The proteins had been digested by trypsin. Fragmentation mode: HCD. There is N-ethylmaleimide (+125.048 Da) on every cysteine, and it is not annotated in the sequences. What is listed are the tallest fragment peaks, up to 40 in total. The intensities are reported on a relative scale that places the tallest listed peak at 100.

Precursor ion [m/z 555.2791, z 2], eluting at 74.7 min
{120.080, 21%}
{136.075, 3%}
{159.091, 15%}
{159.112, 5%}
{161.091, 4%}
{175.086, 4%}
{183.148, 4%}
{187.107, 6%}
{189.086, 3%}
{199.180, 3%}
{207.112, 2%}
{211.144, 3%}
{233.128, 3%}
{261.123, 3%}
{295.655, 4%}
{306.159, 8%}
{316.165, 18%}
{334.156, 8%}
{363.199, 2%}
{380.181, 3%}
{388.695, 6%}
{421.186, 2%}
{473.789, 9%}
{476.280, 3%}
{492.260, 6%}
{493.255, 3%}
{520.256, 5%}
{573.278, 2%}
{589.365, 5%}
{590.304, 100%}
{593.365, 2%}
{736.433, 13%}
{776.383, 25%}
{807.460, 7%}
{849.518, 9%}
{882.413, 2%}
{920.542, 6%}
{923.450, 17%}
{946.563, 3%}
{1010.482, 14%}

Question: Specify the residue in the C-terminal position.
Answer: R, that is, arginine.

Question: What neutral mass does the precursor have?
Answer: That works out to 1108.544 Da: (m/z − 1.00728) × 2.

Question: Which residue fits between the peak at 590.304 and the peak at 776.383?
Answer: A residue mass of 186.079, that of tryptophan (W), matches the observed gap of 186.079.

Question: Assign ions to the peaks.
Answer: 493.26: y4, 590.30: y5, 295.66: y5 2+, 776.38: y6, 388.70: y6 2+, 923.45: y7, 1010.48: y8, 187.11: b2, 520.26: b4, 573.28: y5-NH3, 380.18: y6-NH3 2+, 316.17: b3-H2O, 159.11: a2, 492.26: a4, 306.16: int FW-CO, 334.16: int FW, 421.19: int SFW, 120.08: imm F, 159.09: imm W

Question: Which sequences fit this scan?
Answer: VSFWPNFGR
Confidence in the match: 0.99
Likely interfering peptide: YPIFILSTR (2+, m/z 555.32): 261.12: b2, 363.20: y3, 476.28: y4, 589.37: y5, 736.43: y6, 849.52: y7